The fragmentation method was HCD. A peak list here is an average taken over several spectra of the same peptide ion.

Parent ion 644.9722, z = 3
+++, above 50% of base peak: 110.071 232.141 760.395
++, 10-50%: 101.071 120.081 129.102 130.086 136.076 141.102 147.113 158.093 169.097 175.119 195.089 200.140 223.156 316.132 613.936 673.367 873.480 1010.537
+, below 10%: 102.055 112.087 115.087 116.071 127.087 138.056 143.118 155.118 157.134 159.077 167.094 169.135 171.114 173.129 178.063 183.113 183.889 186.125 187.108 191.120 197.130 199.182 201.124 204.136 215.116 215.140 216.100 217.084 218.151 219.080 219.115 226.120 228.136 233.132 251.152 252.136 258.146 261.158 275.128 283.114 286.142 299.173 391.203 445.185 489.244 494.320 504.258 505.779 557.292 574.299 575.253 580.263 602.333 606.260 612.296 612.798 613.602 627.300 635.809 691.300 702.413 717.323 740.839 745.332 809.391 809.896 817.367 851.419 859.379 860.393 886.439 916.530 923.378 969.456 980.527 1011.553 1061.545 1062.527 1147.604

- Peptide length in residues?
  Length: 18 residues.

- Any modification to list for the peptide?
  Yes, namely oxidation on M3.

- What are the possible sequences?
  PAM(+15.99)YGSYHHISALAADGR - almost certain

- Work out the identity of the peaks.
  y1: 175.12
y2: 232.14
y5: 489.24
y6: 602.33
y7: 673.37
y8: 760.40
y9: 873.48
y10: 1010.54
y10²⁺: 505.78
y11: 1147.60
y11²⁺: 574.30
y15²⁺: 809.39
b2: 169.10
b3: 316.13
b8: 923.38
y1-NH3: 158.09
y2-NH3: 215.12
b3-CH4SO: 252.14
b8-CH4SO: 859.38
a2: 141.10
SA internal: 159.08
IS-CO internal: 173.13
IS-H2O internal: 183.11
IS internal: 201.12
AM(+15.99) internal: 219.08
HI-CO internal: 223.16
HI internal: 251.15
HH internal: 275.13
GSYH internal: 445.19
H immonium: 110.07
R-NH3 immonium: 112.09
Y immonium: 136.08
y15²⁺+i: 809.90
b8-CH4SO+i: 860.39
y10+i: 1011.55

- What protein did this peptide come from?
  Diaminopimelate decarboxylase (lysA, P00861), residues 308 to 325.

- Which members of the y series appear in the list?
  y1, y2, y5, y6, y7, y8, y9, y10, y11 and y15.